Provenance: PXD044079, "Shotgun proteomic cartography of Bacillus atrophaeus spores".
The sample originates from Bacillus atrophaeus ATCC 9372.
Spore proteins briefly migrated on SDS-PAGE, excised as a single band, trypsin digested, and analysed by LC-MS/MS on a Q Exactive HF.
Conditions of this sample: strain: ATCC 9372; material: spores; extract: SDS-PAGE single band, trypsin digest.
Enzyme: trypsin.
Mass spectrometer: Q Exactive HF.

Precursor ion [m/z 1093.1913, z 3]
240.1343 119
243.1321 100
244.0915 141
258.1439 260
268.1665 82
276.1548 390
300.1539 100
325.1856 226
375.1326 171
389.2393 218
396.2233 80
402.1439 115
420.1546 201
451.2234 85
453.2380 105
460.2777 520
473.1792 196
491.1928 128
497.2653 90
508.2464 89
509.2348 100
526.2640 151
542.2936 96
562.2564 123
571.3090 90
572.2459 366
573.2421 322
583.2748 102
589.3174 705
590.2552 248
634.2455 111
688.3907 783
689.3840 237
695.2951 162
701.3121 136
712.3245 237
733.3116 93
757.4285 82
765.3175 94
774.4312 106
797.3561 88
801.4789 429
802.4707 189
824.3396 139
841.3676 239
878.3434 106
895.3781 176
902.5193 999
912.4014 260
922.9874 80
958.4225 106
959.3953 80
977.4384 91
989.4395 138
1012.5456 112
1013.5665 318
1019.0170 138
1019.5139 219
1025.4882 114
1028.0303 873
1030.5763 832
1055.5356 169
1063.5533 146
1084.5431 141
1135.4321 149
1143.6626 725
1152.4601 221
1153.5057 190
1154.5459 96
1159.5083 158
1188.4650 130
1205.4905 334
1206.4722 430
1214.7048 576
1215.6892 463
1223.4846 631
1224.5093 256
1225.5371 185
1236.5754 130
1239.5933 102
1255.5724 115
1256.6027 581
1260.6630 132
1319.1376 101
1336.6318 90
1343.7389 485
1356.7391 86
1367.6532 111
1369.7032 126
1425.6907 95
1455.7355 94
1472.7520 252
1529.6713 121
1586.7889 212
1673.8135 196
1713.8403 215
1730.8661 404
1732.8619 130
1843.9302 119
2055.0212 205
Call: GM(ox)NTAVGDEGGFAPNLGSNEEALQTIVEAIEK
Confidence: very strong
Modified residues: oxidation on M2; Chemical formula: C138H221N37O53S; Theoretical neutral mass: 3276.5456 Da; Mass error: +2.0 ppm; Share of listed intensity explained: 59%; Backbone bonds with an ion: 17 of 31; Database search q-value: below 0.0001; Source protein: Enolase (eno, A0ABN3ZFQ3); Residues: 197-228; Precursor neutral mass: 3276.552 Da
Fragment matches:
| m/z | ion |
|---|---|
| 276.1548 | y2 |
| 389.2393 | y3 |
| 460.2777 | y4 |
| 589.3174 | y5 |
| 688.3907 | y6 |
| 801.4789 | y7 |
| 902.5193 | y8 |
| 1030.5763 | y9 |
| 1143.6626 | y10 |
| 1214.7048 | y11 |
| 1343.7389 | y12 |
| 1730.8661 | y16 |
| 1028.0303 | y19++ |
| 1063.5533 | y20++ |
| 420.1546 | b4 |
| 491.1928 | b5 |
| 590.2552 | b6 |
| 1152.4601 | b12 |
| 1223.4846 | b13 |
| 258.1439 | y2-H2O |
| 571.3090 | y5-H2O |
| 1455.7355 | y13-NH3 |
| 1713.8403 | y16-NH3 |
| 1019.0170 | y19-H2O++ |
| 1019.5139 | y19-NH3++ |
| 402.1439 | b4-H2O |
| 473.1792 | b5-H2O |
| 526.2640 | b6-CH4SO |
| 572.2459 | b6-H2O |
| 573.2421 | b6-NH3 |
| 1135.4321 | b12-NH3 |
| 1205.4905 | b13-H2O |
| 1206.4722 | b13-NH3 |
| 1529.6713 | b16-H2O |
| 243.1321 | internal IE |
| 244.0915 | internal NE |
| 300.1539 | internal VEA |
| 325.1856 | internal PNL |
| 396.2233 | internal APNL |